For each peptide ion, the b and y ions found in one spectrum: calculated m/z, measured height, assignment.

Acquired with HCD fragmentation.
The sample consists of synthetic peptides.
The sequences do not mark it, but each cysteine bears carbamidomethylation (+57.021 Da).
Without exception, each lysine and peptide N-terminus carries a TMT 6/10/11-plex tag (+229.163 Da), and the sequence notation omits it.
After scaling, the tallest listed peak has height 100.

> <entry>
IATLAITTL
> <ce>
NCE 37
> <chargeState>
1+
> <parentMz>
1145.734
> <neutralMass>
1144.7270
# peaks
233.150, 2 (y2+)
343.254, 45 (b1+)
414.291, 52 (b2+)
515.339, 87 (b3+)
628.423, 74 (b4+)
699.460, 100 (b5+)
812.544, 19 (b6+)
913.592, 6 (b7+)

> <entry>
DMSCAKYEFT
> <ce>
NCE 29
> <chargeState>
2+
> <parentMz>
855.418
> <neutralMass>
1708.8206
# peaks
267.134, 2 (y2+)
345.197, 25 (b1+)
476.238, 9 (b2+)
563.270, 6 (b3+)
576.301, 27 (b6++)
657.833, 24 (b7++)
722.354, 100 (b8++)
723.300, 5 (b4+)
794.337, 5 (b5+)
795.888, 72 (b9++)
916.498, 5 (y5+)
987.535, 4 (y6+)
1147.566, 3 (y7+)
1234.598, 7 (y8+)
1365.638, 8 (y9+)

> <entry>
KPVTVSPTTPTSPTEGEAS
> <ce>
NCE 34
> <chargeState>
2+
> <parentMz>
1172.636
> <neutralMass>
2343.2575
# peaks
177.087, 3 (y2+)
306.130, 2 (y3+)
363.151, 1 (y4+)
492.194, 6 (y5+)
587.428, 1 (b1+)
593.241, 3 (y6+)
685.426, 100 (b9++)
690.294, 85 (y7+)
733.953, 3 (b10++)
777.326, 19 (y8+)
784.477, 33 (b11++)
827.993, 40 (b12++)
884.597, 40 (b4+)
927.043, 8 (b14++)
975.427, 41 (y10+)
983.665, 53 (b5+)
991.564, 13 (b15++)
1020.075, 7 (b16++)
1070.697, 56 (b6+)
1076.474, 6 (y11+)
1120.115, 7 (b18++)
1268.798, 21 (b8+)
1274.575, 5 (y13+)
1361.607, 2 (y14+)
1369.846, 83 (b9+)
1567.946, 15 (b11+)
1654.978, 24 (b12+)
1853.078, 1 (b14+)

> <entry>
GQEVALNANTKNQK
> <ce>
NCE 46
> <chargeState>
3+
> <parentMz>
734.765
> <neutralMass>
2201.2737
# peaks
287.192, 29 (b1+)
376.276, 33 (y1+)
415.250, 32 (b2+)
488.321, 3 (y4++)
504.334, 14 (y2+)
538.845, 5 (y5++)
544.293, 100 (b3+)
618.377, 24 (y3+)
631.385, 2 (y7++)
643.361, 56 (b4+)
688.407, 5 (y8++)
714.398, 62 (b5+)
827.482, 19 (b6+)
941.525, 16 (b7+)
975.635, 4 (y4+)
1012.562, 5 (b8+)
1126.605, 5 (b9+)
1190.726, 2 (y6+)
1261.763, 3 (y7+)
1375.806, 2 (y8+)

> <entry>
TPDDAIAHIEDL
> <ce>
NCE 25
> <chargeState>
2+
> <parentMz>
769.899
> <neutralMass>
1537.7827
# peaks
331.218, 8 (b1+)
525.775, 100 (b8++)
582.317, 58 (b9++)
626.314, 17 (y5+)
646.838, 58 (b10++)
658.325, 8 (b4+)
697.352, 8 (y6+)
704.351, 58 (b11++)
729.362, 8 (b5+)
842.446, 25 (b6+)
913.483, 42 (b7+)

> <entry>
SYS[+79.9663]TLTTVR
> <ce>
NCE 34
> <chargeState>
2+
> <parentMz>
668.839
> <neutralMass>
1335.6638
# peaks
175.119, 100 (y1+)
274.187, 14 (y2+)
317.202, 34 (b1+)
375.235, 16 (y3+)
476.283, 22 (y4+)
480.266, 18 (b2+)
589.367, 16 (y5+)
690.414, 28 (y6+)
748.312, 3 (b4+)
857.413, 2 (y7+)
861.396, 2 (b5+)